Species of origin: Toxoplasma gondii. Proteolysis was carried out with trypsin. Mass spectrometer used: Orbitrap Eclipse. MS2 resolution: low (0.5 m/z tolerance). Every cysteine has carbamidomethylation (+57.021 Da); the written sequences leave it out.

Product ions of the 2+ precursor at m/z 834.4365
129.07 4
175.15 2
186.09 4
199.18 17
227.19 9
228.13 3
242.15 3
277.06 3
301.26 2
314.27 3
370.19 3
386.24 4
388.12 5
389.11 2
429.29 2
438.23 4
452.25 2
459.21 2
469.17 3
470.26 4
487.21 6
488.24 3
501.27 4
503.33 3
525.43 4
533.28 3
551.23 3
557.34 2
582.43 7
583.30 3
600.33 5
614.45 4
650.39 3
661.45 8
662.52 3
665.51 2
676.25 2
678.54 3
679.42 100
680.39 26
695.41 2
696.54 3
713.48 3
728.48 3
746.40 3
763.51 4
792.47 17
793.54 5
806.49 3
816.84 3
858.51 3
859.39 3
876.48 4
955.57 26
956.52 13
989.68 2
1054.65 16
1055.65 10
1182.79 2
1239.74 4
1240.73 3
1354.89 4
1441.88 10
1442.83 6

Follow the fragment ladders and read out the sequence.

For the precursor at m/z 834.4365 in charge state 2+, the neutral mass is 1666.858 Da.

y series, read from the C-terminus, beginning at water plus a proton (19.018):
y(n) 438.23: +419.21 = residues not identified by this step
y(n) 525.43: +87.20 = S
y(n) 582.43: +57.00 = G
y(n) 679.42: +96.99 = P
y(n) 792.47: +113.05 = L/I
y(n) 955.57: +163.10 = Y
y(n) 1054.65: +99.08 = V
y(n) 1182.79: +128.14 = K/Q
y(n) 1239.74: +56.95 = G
y(n) 1354.89: +115.15 = D
y(n) 1441.88: +86.99 = S
Remaining mass between the last y ion and MH+: 225.99 = a gap that fits E + P, or L/I + L/I (order open)

b-ion ladder, read starting at the N-terminus, from a single proton (1.007):
b2 227.19: +226.18 = a gap that fits E + P, or L/I + L/I (order open)
b3 314.27: +87.08 = S
b4 429.29: +115.02 = D
b6 614.45: +185.16 = a gap that fits A + N, or G + K/Q (order open)
b7 713.48: +99.03 = V
b8 876.48: +163.00 = Y
b9 989.68: +113.20 = L/I

These steps get as far as {226.18}SDG(K/Q)VYLPGS{419.21}, leaving the gaps open. L = Leu or Ile.

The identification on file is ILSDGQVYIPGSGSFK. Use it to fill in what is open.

226.18 = IL (calculated 226.168)
419.21 = GSFK (calculated 419.217)
Calculated mass 1666.857 Da; observed 1666.858 Da.

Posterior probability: 0.99
Peak labels: 438.23 = y4, 525.43 = y5, 582.43 = y6, 679.42 = y7, 792.47 = y8, 955.57 = y9, 1054.65 = y10, 1182.79 = y11, 1239.74 = y12, 1354.89 = y13, 1441.88 = y14, 227.19 = b2, 314.27 = b3, 429.29 = b4, 614.45 = b6, 713.48 = b7, 876.48 = b8, 989.68 = b9, 661.45 = y7-H2O, 695.41 = b7-H2O, 696.54 = b7-NH3, 858.51 = b8-H2O, 199.18 = a2, 583.30 = y6 isotope, 662.52 = y7-H2O isotope, 680.39 = y7 isotope, 793.54 = y8 isotope, 956.52 = y9 isotope, 1055.65 = y10 isotope, 1240.73 = y12 isotope, 1442.83 = y14 isotope